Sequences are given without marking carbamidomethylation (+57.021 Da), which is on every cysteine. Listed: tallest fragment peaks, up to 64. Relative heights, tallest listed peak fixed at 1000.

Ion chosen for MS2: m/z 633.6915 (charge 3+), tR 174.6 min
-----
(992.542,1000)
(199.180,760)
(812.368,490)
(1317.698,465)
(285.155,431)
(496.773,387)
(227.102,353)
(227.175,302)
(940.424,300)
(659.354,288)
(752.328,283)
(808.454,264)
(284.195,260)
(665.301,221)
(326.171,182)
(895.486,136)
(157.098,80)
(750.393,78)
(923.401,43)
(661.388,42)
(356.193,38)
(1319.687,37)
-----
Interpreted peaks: y6 = 661.388, y8 = 895.486, y9 = 992.542, y9^2 = 496.773, y12 = 1317.698, y12^2 = 659.354, b2 = 227.175, b3 = 284.195, b8 = 808.454, y14-NH3^2 = 750.393, a2 = 199.180, int(GV) = 157.098, int(PE) = 227.102, int(GVQ) = 285.155, int(PEV) = 326.171, int(GVQA) = 356.193
Sequence: LLGVQAPEVPSFASLKDK (prob. 90%)
PTMs: none
Elemental formula: C87H143N21O26
Calculated mass: 1898.0513 Da
Mass error: +0.7 ppm
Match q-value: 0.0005
Taxon: Pseudomonas putida
Residues whose order the peaks leave open: V4-A6, P7-E8, S11-F12, A13-K18
Likely co-fragmented peptide: TKEFDMPLQFNNFRD (3+, m/z 634.63): y5 = 665.301, b6 = 752.328, y6 = 812.368, y7 = 940.424

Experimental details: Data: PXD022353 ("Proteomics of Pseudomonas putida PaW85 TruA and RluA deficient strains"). Sample: Pseudomonas putida KT2440. Sample details: strain: PaW85 (KT2440 isogenic); material: whole cells; genotype: truA deletion; medium: M9 glucose + casamino acids; time: mid-log phase. The sample was digested using trypsin. What were the spectra measured on? LTQ Orbitrap XL.